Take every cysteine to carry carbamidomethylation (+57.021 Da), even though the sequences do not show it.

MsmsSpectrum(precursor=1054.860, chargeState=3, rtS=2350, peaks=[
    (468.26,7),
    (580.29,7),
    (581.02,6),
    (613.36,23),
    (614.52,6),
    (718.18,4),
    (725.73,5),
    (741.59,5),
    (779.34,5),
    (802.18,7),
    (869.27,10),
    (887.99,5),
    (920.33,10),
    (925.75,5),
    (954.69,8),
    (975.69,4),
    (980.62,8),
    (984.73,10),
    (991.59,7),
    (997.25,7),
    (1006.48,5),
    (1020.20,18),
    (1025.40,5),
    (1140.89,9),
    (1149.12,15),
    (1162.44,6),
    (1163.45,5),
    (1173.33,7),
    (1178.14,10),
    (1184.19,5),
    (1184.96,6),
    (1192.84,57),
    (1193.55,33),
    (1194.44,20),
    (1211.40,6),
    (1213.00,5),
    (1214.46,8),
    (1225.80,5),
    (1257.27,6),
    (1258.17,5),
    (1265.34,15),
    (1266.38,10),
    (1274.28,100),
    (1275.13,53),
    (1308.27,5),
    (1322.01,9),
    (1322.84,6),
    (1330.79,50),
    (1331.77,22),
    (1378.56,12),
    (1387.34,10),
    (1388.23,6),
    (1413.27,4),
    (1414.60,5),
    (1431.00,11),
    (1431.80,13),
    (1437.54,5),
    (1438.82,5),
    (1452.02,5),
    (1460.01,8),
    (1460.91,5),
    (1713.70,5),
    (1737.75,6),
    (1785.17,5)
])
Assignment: SSQSLLYSSNQKNYLAW(diox)YQQKPGQSPK (prob. 90%)
Cleavages seen: 14 of 26; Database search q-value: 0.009
Annotation:
- y6, 613.36
- y6 M+1, 614.52
- b7, 779.34
- y8, 869.27
- y15++, 920.33
- y16++, 984.73
- y19++, 1149.12
- y20++, 1192.84
- b20++, 1211.40
- y21-H2O++ or y21-NH3++, 1265.34
- y21++, 1274.28
- y22-NH3++ or y22-H2O++, 1322.01
- y22++, 1330.79
- y11, 1378.56
- y23++, 1387.34
- y24++, 1431.00
- y12-H2O, 1431.80
- b13, 1437.54
- b15, 1713.70

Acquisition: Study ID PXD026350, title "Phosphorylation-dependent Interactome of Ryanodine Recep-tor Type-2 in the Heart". The sample is from Mus musculus. The study maps proteins that bind the cardiac ryanodine receptor RyR2 in mouse ventricles and asks how phosphorylation at serine 2814 changes these interactions. Wild-type ventricular lysates were pulled down with anti-RyR2 antibody, IgG isotype control or beads only. Parallel anti-RyR2 pull-downs were done from wild-type, S2814A (non-phosphorylatable) and S2814D (phosphomimetic) knock-in mice. Recorded for this sample: material: heart ventricle lysate. Proteins were proteolysed with trypsin. Data were collected with CID fragmentation on LTQ Orbitrap Discovery. Fragment m/z values are accurate only to about 0.5.